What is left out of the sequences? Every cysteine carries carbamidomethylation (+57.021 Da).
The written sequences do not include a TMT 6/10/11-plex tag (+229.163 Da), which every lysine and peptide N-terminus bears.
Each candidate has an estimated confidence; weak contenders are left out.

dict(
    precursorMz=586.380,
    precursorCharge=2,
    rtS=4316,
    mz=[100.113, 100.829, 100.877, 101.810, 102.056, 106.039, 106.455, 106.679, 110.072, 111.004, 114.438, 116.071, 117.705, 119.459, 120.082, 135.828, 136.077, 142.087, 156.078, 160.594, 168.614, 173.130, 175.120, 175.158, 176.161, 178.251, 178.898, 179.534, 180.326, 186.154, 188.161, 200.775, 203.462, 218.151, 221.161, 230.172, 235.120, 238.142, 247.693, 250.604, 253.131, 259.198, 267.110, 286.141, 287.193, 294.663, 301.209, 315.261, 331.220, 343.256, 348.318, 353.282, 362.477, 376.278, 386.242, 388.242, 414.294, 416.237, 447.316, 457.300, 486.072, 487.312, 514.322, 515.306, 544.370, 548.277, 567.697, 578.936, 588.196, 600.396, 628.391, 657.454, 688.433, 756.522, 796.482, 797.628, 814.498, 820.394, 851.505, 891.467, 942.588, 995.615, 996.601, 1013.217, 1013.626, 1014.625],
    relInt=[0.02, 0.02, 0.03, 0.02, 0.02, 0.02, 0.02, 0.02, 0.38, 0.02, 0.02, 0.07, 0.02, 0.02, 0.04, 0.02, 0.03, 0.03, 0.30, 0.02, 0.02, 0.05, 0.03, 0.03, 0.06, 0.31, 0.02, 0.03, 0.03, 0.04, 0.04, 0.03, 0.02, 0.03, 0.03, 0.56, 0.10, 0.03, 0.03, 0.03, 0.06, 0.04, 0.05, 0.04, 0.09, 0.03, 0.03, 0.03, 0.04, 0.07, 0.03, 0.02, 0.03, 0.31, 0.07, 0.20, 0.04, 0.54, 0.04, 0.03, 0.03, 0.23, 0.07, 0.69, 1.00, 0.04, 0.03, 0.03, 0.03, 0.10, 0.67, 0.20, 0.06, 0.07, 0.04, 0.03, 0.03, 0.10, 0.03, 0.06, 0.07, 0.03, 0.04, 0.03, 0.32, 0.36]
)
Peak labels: y1+ (376.278); y2+ (447.316); y3+ (544.370); y4+ (657.454); y5+ (756.522); b1+ (287.193); b2+ (416.237); b3+ (515.306); b4+ (628.391); b6+ (796.482); a1+ (259.198); a2+ (388.242); a3+ (487.312); a4+ (600.396); imm. E (102.056); whole tag (230.172)
Top candidate: GEVLPAK [99%]
Molecular formula: C48[13C]8H96N10[15N]2O14
Calculated monoisotopic mass: 1170.7378 Da
Share of listed intensity explained: 54%
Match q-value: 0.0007
From protein: Small ribosomal subunit protein uS3 (rpsC, B8G1X2)
Order not shown by the fragments: none

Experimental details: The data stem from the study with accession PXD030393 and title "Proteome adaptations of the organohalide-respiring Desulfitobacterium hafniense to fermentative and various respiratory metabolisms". Biological source: Desulfitobacterium hafniense DCB-2. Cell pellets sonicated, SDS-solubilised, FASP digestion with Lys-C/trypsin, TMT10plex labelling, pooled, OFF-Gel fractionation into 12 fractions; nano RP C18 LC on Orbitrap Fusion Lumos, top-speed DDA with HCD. The sample: strain: DCB-2; material: cells; extract: OFF-Gel peptide fraction; fraction: 10. Proteins were subjected to digestion with trypsin. MS2 spectra: HCD, acquired on Orbitrap Fusion Lumos.